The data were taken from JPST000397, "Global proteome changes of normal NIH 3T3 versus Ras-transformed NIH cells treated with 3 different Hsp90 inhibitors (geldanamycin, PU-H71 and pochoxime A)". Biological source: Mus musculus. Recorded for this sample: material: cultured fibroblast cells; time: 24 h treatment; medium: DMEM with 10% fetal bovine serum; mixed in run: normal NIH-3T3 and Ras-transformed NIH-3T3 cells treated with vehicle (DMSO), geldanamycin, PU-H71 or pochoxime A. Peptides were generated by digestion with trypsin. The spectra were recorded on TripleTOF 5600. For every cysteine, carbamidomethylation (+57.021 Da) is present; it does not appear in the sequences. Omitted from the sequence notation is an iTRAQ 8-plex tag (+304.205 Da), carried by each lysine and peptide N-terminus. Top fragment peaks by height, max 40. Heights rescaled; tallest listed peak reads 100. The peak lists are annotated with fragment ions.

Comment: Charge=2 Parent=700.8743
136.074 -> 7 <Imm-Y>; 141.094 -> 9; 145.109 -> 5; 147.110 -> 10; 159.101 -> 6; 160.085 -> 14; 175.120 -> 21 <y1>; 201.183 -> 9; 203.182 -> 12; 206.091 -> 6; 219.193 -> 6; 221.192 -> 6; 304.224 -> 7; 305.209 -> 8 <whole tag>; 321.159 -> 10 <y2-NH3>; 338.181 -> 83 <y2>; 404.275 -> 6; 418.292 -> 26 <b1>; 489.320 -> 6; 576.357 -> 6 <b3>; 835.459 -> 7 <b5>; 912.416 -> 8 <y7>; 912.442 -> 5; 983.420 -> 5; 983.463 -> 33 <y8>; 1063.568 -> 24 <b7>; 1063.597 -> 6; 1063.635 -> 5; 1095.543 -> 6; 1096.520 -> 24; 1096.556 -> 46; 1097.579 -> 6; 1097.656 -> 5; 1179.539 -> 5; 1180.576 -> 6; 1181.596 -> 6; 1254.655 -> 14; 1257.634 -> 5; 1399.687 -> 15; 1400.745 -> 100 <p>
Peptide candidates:
1. LASMQLDYR, probability 99%
Chemical formula: C54[13C]7H101N16[15N]O18S | Calculated monoisotopic mass: 1399.7436 Da | Protein: Cation-independent mannose-6-phosphate receptor (Igf2r, Q07113) | Location: 1862-1870 | Organism: Mus musculus | Observed mass: 1399.734 Da